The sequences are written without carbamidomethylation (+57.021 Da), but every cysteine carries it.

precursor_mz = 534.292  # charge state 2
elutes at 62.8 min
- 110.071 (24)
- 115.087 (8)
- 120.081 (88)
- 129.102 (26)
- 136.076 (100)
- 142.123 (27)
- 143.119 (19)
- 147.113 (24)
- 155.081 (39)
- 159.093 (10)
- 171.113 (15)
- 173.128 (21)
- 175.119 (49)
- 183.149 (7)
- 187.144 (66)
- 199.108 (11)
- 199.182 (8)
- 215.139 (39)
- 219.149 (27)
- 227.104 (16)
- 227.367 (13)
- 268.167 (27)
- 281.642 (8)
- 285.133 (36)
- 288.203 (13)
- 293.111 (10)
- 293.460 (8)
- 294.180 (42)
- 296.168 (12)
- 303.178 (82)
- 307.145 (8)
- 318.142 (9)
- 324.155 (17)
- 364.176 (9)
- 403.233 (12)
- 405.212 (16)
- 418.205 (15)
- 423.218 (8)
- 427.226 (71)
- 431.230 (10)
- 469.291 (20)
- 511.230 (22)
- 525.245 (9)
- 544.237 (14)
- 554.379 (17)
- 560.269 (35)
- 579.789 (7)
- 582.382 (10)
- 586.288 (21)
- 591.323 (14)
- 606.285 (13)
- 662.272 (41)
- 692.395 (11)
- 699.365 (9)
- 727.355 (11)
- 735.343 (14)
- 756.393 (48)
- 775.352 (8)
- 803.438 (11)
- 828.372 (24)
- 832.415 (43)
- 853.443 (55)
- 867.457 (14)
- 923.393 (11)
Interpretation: LTPGLYEFK, almost certain
Molecular formula: C52H78N10O14 | Theoretical neutral mass: 1066.5699 Da | Share of listed intensity explained: 53% | Bonds covered: 7 of 8 | Species: Homo sapiens | Measured neutral mass: 1066.569 Da | Residues whose order the peaks leave open: L1-T2
Peak labels: 120.081 (F immonium); 129.102 (y1-H2O); 136.076 (Y immonium); 143.119 (internal-GL-CO); 147.113 (y1); 155.081 (internal-PG); 171.113 (internal-GL); 187.144 (a2); 199.108 (internal-TP); 215.139 (b2); 268.167 (internal-PGL); 285.133 (y4-NH3^2+); 293.111 (internal-YE); 294.180 (y2); 405.212 (y3-H2O); 423.218 (y3); 427.226 (y7^2+); 431.230 (internal-PGLY); 560.269 (internal-PGLYE); 586.288 (y4); 699.365 (y5); 756.393 (y6); 853.443 (y7)
Likely interfering peptide: FHPEPYGLEDDQR (3+), giving 175.119 (y1); 303.178 (y2); 418.205 (y3); 511.230 (b4); 662.272 (y5); 775.352 (y6); 828.372 (b7)

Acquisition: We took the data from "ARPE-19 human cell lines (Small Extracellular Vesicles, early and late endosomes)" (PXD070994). Organism: Homo sapiens. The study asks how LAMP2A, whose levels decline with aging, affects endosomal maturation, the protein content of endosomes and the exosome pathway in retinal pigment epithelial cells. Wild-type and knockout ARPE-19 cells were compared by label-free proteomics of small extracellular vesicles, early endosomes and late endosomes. Sample details: strain: ARPE-19; material: late endosomes; genotype: wild type. Proteolysis was carried out with trypsin. Which instrument? Q Exactive HF.